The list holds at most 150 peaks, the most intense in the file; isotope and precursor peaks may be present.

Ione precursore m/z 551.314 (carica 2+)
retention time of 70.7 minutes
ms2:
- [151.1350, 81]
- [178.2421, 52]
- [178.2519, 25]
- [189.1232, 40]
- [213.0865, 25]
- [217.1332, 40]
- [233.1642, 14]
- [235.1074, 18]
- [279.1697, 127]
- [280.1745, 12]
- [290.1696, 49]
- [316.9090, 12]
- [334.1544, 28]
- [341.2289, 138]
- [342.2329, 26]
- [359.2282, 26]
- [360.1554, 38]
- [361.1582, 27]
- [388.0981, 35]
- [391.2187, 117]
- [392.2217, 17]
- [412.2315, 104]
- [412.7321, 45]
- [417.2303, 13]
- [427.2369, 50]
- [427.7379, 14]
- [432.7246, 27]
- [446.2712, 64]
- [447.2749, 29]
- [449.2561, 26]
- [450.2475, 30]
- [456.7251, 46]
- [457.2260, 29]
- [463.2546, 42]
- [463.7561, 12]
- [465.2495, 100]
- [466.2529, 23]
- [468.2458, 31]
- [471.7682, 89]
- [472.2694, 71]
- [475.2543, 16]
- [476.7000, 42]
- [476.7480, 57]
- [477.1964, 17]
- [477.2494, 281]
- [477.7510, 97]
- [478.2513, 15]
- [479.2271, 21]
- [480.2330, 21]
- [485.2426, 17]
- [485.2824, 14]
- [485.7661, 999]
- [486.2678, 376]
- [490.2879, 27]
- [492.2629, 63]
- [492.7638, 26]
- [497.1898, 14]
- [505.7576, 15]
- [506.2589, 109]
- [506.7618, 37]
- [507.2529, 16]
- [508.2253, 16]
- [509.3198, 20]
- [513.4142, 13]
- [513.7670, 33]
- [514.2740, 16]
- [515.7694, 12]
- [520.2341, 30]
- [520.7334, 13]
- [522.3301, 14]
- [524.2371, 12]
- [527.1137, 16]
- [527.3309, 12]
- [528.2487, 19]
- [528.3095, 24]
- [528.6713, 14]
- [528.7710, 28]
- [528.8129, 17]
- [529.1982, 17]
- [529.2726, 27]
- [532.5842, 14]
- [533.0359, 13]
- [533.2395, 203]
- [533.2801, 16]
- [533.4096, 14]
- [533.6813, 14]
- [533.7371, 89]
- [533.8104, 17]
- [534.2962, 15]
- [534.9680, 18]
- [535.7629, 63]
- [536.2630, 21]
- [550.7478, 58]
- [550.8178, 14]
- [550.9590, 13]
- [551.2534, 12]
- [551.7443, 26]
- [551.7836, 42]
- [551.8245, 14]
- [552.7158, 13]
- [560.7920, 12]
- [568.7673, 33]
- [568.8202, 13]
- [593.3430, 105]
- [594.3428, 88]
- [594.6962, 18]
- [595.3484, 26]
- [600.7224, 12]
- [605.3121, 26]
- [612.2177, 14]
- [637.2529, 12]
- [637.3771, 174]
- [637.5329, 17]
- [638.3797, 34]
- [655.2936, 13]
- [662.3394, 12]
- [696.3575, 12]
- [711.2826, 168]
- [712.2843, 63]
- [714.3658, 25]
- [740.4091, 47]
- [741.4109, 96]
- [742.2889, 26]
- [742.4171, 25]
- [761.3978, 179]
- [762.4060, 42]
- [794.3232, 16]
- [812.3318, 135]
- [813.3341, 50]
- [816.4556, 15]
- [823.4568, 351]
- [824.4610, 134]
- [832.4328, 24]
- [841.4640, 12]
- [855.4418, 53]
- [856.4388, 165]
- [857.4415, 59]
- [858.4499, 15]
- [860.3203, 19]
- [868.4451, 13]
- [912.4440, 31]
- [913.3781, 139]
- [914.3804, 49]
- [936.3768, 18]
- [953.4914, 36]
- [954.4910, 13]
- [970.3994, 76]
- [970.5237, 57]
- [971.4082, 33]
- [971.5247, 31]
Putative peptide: RLAPAQWFL - 0.99
Molecular formula: C54H80N14O11
Explained intensity: 44%
Cleavages seen: 6 of 8
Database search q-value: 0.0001
Source protein: Sphingosine 1-phosphate receptor 4 (S1PR4, O95977)
Residues: 112-120
Protein's organism: Homo sapiens
Measured neutral mass: 1100.613 Da
Stretches of unproven order: R1-L2, P4-A5
Identified fragments:
279.1697	y2 +FL
465.2495	y3 +W
761.3978	y6 +PAQ
832.4328	y7 +A
341.2289	b3 +RLA
509.3198	b5 +PA
637.3771	b6 +Q
823.4568	b7 +W
412.2315	b7++
970.5237	b8 +F
485.7661	b8++
953.4914	b8-NH3
477.2494	b8-NH3++
334.1544	internal-WF
280.1745	y2 M+1
342.2329	b3 M+1
412.7321	b7++ M+1
466.2529	y3 M+1
477.7510	b8-NH3++ M+1
478.2513	b8-NH3++ M+2
486.2678	b8++ M+1
638.3797	b6 M+1
762.4060	y6 M+1
824.4610	b7 M+1
954.4910	b8-NH3 M+1
971.5247	b8 M+1
Another precursor seems to contribute: FPDFFTRVA, 2+, precursor 550.28. Ions: y2 189.1232, b3 360.1554, y4 446.2712, y5 593.3430, y6 740.4091

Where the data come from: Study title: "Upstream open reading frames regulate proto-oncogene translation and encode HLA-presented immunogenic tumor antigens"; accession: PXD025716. Source species: Homo sapiens. Conditions of this sample: material: CD34-enriched hematopoietic progenitor cells from mobilized blood; clinical group: benign (no hematological malignancy); extract: HLA class I peptides (W6/32 immunoaffinity); method: nano-LC-MS/MS, Orbitrap Fusion Lumos, CID, positive. The peptides under study were measured in the absence of a protease digestion step. Fragmentation technique: CID.